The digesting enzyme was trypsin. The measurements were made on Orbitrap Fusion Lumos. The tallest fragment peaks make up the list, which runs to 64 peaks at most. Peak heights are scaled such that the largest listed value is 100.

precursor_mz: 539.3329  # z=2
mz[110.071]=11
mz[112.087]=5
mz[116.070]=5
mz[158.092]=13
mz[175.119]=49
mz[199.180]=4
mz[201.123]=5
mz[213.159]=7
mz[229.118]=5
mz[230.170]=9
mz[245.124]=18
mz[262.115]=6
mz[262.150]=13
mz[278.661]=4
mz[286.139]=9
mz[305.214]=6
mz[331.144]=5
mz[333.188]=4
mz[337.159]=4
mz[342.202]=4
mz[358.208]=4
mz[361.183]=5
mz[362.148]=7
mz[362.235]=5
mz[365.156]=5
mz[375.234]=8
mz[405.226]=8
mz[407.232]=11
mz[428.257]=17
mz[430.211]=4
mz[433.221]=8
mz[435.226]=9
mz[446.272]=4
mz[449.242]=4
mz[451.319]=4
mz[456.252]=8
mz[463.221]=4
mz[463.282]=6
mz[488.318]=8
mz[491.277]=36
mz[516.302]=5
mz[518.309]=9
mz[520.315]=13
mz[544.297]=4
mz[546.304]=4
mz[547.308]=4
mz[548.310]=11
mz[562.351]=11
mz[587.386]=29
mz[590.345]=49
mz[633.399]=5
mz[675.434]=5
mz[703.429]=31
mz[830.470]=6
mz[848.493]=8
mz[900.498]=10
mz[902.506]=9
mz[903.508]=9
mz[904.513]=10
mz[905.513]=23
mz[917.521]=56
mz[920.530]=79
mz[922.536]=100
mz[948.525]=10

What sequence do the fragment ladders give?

The precursor ion at m/z 539.3329 carries charge 2+, so its neutral mass is 1076.651 Da.

We read the y series from the C-terminus, starting from water plus a proton (19.018):
y1 175.119: +156.101 = R
y2 262.150: +87.031 = S
y3 375.234: +113.084 = L/I
y4 488.318: +113.084 = L/I
y5 587.386: +99.068 = V
MH+ - last y ion: 490.27 = maybe W, or A + D, or E + G, after taking off the terminal +304.21; order not shown

b series (read from the N-terminus; start 1.007, a proton):
b1 362.235: +361.228 = G with the terminal +304.21
b2 491.277: +129.042 = E
b3 590.345: +99.068 = V
b4 703.429: +113.084 = L/I
Last b -> MH+ - H2O (whole peptide): 356.22 = a stretch that the mass alone does not identify

Calculated mass 1076.651 Da; matched peptide [TMTpro]-GEVLISR. The ladders do not distinguish L from I.

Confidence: high
Lower-ranked matches: [TMTpro]-GEVLLSR	very low
Fragment assignments for the first candidate:
* 175.119 = y1
* 262.150 = y2
* 375.234 = y3
* 488.318 = y4
* 587.386 = y5
* 362.235 = b1
* 491.277 = b2
* 590.345 = b3
* 703.429 = b4
* 158.092 = y1-NH3
* 245.124 = y2-NH3
* 358.208 = y3-NH3
* 463.282 = a2
* 562.351 = a3
* 675.434 = a4
* 342.202 = internal-EVL
* 112.087 = Imm-R-NH3
* 305.214 = cleaved tag